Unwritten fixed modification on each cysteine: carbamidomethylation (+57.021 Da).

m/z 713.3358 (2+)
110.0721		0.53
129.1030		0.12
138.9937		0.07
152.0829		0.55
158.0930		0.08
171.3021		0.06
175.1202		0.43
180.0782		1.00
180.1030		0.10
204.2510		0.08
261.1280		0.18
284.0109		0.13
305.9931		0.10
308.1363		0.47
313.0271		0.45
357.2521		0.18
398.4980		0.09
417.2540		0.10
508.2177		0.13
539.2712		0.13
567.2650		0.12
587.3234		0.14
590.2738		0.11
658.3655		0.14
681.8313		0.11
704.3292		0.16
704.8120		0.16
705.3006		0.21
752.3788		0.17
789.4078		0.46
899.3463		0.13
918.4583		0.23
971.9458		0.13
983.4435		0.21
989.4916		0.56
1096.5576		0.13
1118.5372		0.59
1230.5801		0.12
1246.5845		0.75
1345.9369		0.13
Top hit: (ac)-HQEAEMAQNAVR [99%]
Modified residues: acetylation on the N-terminus | Formula: C57H92N20O21S | Precursor error: +7.3 ppm | Cleavages seen: 8 of 11 | Protein: Catenin beta-1 (CTNNB1, P35222) | Location: 475-486 | Taxon: Homo sapiens | Neutral mass: 1424.657 Da | Residues whose order the peaks leave open: Q8-V11
Peaks accounted for: 110.0721 = immonium H; 152.0829 = a1; 158.0930 = y1-NH3; 175.1202 = y1; 180.0782 = b1; 308.1363 = b2; 508.2177 = b4; 587.3234 = y5; 658.3655 = y6; 704.3292 = prec-H2O^2; 704.8120 = prec-NH3^2; 789.4078 = y7; 918.4583 = y8; 989.4916 = y9; 1118.5372 = y10; 1246.5845 = y11

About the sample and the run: The sample was taken from Homo sapiens. The enzyme used for digestion was trypsin. Method used for fragmentation: HCD.